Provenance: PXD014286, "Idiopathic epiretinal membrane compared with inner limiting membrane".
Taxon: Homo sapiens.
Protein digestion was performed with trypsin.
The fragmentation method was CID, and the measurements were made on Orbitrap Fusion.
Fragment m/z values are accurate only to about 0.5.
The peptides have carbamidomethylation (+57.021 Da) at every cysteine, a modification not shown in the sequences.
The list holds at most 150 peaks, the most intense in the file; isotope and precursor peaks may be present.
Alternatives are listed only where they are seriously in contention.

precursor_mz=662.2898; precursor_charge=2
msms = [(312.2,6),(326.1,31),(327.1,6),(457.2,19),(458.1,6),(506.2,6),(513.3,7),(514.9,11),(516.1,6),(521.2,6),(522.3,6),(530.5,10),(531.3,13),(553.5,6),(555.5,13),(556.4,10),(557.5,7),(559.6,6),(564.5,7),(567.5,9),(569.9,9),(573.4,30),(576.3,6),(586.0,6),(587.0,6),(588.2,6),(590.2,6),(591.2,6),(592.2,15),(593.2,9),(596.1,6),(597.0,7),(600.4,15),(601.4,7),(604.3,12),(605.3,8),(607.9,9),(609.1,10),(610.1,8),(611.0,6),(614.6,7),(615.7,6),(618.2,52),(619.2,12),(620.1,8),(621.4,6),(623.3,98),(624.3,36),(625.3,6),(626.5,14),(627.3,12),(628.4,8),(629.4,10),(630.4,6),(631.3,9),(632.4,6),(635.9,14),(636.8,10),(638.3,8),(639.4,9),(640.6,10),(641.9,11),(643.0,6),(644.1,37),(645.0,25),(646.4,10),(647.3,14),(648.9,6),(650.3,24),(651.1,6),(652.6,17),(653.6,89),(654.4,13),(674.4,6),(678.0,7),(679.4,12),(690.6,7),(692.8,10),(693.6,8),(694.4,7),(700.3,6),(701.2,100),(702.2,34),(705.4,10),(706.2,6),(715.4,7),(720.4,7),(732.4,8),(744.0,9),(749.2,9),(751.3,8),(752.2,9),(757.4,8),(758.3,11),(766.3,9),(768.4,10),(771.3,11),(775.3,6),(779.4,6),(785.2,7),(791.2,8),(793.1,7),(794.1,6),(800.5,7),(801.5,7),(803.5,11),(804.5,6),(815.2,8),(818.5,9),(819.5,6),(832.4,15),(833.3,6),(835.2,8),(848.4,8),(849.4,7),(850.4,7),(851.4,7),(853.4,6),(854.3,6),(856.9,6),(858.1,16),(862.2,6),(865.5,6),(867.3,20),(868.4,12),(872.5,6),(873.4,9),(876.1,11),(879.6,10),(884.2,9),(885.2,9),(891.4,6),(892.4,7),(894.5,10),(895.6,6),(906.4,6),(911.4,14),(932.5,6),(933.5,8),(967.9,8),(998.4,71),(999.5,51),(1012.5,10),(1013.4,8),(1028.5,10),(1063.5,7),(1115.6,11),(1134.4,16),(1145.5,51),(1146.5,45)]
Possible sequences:
1. RFSTMPFMFC, 0.99
Chemical formula: C60H86N14O14S3
Monoisotopic mass: 1322.5610 Da
Share of listed intensity explained: 36%
Bonds covered: 6 of 9
Source protein: Collagen alpha-5(IV) chain (COL4A5, P29400)
Location: 1512-1521
Specificity: one end was not made by the enzyme
Assignments: y2 at 326.1, y3 at 457.2, y3+i at 458.1, b5 at 623.3, b5+i at 624.3, parent-H2O^2 at 653.6, y5 at 701.2, y5+i at 702.2, b6 at 720.4, y6 at 832.4, y6+i at 833.3, b7-NH3 at 850.4, b7 at 867.3, b7+i at 868.4, b8 at 998.4, b8+i at 999.5, b9 at 1145.5, b9+i at 1146.5